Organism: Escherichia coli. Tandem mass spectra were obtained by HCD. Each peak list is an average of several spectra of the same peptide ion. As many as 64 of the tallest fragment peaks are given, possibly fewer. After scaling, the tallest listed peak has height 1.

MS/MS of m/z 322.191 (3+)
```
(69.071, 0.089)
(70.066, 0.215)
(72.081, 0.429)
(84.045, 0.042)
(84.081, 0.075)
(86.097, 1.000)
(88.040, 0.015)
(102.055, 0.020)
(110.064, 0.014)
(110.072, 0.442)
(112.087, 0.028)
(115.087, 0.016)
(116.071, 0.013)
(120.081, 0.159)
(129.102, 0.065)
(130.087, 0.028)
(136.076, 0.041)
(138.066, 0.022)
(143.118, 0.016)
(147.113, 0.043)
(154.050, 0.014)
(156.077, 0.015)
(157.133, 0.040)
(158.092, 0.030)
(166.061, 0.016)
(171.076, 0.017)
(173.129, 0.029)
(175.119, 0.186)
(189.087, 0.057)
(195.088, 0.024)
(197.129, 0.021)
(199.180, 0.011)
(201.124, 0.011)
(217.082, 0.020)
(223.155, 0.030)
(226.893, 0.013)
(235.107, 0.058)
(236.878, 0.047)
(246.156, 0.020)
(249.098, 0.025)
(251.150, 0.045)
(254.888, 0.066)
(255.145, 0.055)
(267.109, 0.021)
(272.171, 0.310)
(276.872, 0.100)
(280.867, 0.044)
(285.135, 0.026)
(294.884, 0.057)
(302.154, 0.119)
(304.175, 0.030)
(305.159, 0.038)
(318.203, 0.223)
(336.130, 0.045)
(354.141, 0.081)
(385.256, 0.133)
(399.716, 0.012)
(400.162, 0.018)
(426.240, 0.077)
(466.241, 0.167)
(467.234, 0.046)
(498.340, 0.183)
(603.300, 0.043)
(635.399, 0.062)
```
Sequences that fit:
#1 ISEHLLPR (99%)
Molecular formula: C43H73N13O12
Calculated mass: 963.5502 Da
From protein: Sulfite reductase [NADPH] hemoprotein beta-component (cysI, P17846)
Position in protein: 177-184
Species: Escherichia coli
Matched peaks:
- imm P, 70.066
- imm E-18, 84.045
- imm L/I, 86.097
- imm E, 102.055
- imm H, 110.072
- imm R-17, 112.087
- y1-17, 158.092
- a2, 173.129
- y1, 175.119
- int(SE-28), 189.087
- b2, 201.124
- int(SE), 217.082
- int(HL-28), 223.155
- int(EH-18), 249.098
- int(HL), 251.150
- y2-17, 255.145
- int(EH), 267.109
- y2, 272.171
- y5^2, 318.203
- int(SEH-18), 336.130
- int(SEH), 354.141
- y3, 385.256
- y7^2, 426.240
- y4, 498.340
- y5, 635.399